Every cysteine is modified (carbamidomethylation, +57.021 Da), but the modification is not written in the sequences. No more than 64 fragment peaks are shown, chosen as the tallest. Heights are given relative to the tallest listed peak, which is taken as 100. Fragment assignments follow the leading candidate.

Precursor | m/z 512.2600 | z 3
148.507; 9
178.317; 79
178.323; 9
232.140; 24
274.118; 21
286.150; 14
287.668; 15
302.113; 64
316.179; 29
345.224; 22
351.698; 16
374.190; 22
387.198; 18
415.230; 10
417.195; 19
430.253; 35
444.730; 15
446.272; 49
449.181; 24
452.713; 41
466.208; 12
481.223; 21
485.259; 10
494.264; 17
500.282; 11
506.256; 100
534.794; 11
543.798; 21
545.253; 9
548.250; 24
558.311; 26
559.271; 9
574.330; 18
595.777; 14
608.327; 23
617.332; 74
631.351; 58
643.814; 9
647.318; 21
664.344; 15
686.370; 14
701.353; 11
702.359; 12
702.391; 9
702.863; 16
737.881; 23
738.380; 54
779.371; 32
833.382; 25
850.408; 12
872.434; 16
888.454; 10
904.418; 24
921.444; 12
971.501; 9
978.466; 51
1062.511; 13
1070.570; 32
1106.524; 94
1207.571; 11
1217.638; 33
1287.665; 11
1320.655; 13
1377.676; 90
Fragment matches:
y2 +GR 232.140
y3 +L 345.224
y4 +T 446.272
y5 +Q 574.330
y5 2+ 287.668
y6 +G 631.351
y6 2+ 316.179
y7 +A 702.391
y7 2+ 351.698
y9 +DA 888.454
y9 2+ 444.730
y10 2+ +V 494.264
y11 2+ +V 543.798
y12 2+ +F 617.332
z4 430.253
z5 +Q 558.311
z7 +AG 686.370
z9 +DA 872.434
z10 +V 971.501
z11 +V 1070.570
z12 +F 1217.638
z13 2+ +W 702.359
b2 +DW 302.113
b3 +F 449.181
b4 +V 548.250
b5 +V 647.318
b7 +DA 833.382
b8 +A 904.418
c3 +DWF 466.208
c5 +VV 664.344
c6 +D 779.371
c7 +A 850.408
c8 +A 921.444
c9 +G 978.466
c10 +Q 1106.524
c11 +T 1207.571
c12 +L 1320.655
c13 +G 1377.676
y10-H2O 2+ 485.259
y11-H2O 2+ 534.794
y12-H2O 2+ 608.327
a2 274.118
precursor-H2O 3+ 506.256
z13 2+ isotope 702.863
Best match: DWFVVDAAGQTLGR (confident)
Modifications: none
Molecular formula: C69H103N19O21
Calculated monoisotopic mass: 1533.7576 Da
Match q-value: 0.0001
Neutral mass: 1533.758 Da

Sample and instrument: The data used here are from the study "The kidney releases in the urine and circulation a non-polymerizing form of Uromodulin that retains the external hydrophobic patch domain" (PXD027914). Recorded for this sample: organism: Homo sapiens; method: Orbitrap Fusion Lumos, trypsin digest, EThcD. The digestion used trypsin. The experiment used EThcD for fragmentation.